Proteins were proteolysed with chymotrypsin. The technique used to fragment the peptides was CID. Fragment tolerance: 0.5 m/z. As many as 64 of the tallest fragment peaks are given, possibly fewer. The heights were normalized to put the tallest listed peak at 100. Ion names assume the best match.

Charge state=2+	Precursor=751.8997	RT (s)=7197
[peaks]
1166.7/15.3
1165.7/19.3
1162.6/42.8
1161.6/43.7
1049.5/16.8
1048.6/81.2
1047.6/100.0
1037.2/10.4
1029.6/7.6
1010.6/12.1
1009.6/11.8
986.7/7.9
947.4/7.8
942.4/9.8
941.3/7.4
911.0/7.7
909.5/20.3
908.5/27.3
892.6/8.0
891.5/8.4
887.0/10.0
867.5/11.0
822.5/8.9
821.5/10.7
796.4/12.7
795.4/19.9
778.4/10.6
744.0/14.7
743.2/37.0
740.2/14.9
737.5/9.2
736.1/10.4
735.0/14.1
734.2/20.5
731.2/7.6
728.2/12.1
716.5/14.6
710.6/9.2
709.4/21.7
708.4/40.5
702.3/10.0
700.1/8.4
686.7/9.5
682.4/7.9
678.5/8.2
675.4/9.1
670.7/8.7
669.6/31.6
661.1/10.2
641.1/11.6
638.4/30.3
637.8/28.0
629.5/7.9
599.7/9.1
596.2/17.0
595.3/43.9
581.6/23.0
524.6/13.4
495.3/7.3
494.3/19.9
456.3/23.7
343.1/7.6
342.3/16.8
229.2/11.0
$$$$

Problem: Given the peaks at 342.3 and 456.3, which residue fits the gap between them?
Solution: Peak-to-peak difference 114.0; matches asparagine (N), residue mass 114.0.

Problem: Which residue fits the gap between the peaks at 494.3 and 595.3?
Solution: The step is 101.0; threonine (T) has residue mass 101.0 and matches it.

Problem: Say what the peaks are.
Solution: 1047.6 [y9]; 1048.6 [y9 isotope]; 595.3 [y5]; 1161.6 [y10]; 708.4 [y6]; 743.2 [precursor-H2O^2+]; 669.6 [b12^2+]; 908.5 [b8]; 456.3 [b4]; 581.6 [y10^2+]; 709.4 [y6 isotope]; 909.5 [b8 isotope]; 494.3 [y4]; 795.4 [b7]; 1165.7 [b10]; 596.2 [y5 isotope]; 342.3 [b3]; 1166.7 [b10 isotope]; 524.6 [y9^2+]; 796.4 [b7 isotope]; 1009.6 [b9]; 229.2 [b2]; 821.5 [y7]; 778.4 [b7-NH3]; 891.5 [b8-NH3]; 682.4 [b6]; 1029.6 [y9-H2O]; 495.3 [y4 isotope]

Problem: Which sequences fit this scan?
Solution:
  DIINPEIITRDGF [99%]

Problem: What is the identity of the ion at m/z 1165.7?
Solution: The signal at m/z 1165.7 corresponds to b10, namely the first 10 residues (DIINPEIITR), charge 1+.

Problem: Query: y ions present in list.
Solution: y4, y5, y6, y7, y9 and y10.

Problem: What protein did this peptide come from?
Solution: Cholesteryl ester transfer protein (CETP, P11597), residues 459 to 471.